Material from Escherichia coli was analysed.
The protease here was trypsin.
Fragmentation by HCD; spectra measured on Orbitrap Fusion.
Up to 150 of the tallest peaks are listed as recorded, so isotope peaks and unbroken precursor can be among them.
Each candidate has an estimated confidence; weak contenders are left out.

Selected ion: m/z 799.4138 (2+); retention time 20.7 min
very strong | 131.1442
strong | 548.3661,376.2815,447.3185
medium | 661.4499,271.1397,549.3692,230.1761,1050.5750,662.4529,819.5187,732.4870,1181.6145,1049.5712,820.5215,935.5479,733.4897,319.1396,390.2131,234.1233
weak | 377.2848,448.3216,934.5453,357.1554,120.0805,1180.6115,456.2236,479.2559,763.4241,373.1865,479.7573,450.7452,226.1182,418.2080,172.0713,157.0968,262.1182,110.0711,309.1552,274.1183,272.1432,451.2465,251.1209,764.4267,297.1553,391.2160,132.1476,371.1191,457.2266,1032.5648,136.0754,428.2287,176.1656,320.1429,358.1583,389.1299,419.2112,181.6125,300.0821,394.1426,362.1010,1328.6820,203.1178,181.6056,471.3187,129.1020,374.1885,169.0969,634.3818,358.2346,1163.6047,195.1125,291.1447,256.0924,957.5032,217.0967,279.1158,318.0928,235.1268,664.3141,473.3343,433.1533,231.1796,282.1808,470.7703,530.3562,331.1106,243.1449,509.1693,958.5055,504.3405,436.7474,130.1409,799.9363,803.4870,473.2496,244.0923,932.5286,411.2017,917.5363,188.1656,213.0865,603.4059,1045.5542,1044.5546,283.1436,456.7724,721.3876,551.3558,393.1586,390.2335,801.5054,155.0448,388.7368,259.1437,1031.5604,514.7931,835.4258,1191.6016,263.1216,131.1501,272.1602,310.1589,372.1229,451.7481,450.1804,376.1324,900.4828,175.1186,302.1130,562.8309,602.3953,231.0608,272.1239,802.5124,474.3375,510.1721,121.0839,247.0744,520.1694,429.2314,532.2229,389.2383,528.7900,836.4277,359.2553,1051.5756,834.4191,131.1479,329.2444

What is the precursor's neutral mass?
By the relation M = (m/z − 1.00728) × 2, M is 1596.813 Da.

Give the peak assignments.
y1+ +K[TMT6plex] 376.2815
y2+ +A 447.3185
y3+ +T 548.3661
y4+ +I 661.4499
y5+ +A 732.4870
y6+ +S 819.5187
y7+ +D 934.5453
y8+ +D 1049.5712
y9+ +M 1180.6115
b2+ +VG 157.0968
b3+ +N 271.1397
b4+ +F 418.2080
y1-NH3+ 359.2553
y3-H2O+ 530.3562
y6-H2O+ 801.5054
y7-NH3+ 917.5363
y8-H2O+ 1031.5604
y8-NH3+ 1032.5648
y9-NH3+ 1163.6047
b5-NH3+ 532.2229
a3+ 243.1449
a4+ 390.2131
int(GN) 172.0713
int(DD) 231.0608
int(NF-CO) 234.1233
int(MD) 247.0744
int(FM-CO) 251.1209
int(NF) 262.1182
int(SAI) 272.1602
int(FM) 279.1158
int(DDS-H2O) 300.0821
int(DDS) 318.0928
int(GNF) 319.1396
int(MDD) 362.1010
int(DDSA) 389.1299
int(NFM) 393.1586
int(FMD) 394.1426
int(GNFM) 450.1804
int(FMDD) 509.1693
imm F 120.0805
reporter ion 130.1409
reporter ion 131.1442
reporter ion 131.1479
reporter ion 131.1501
imm F M+1 121.0839
reporter ion M+1 132.1476
int(NF-CO) M+1 235.1268
int(NF) M+1 263.1216
b3+ M+1 272.1432
int(GNF) M+1 320.1429
y1+ M+1 377.2848
a4+ M+1 391.2160
b4+ M+1 419.2112
y2+ M+1 448.3216
int(FMDD) M+1 510.1721
y3+ M+1 549.3692
y4+ M+1 662.4529
y5+ M+1 733.4897
y6-H2O+ M+1 802.5124
y6+ M+1 820.5215

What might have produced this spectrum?
VGNFMDDSAITAK[TMT6plex], probability 0.99

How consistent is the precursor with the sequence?
With a calculated m/z of 799.4083, the error comes to +6.9 ppm.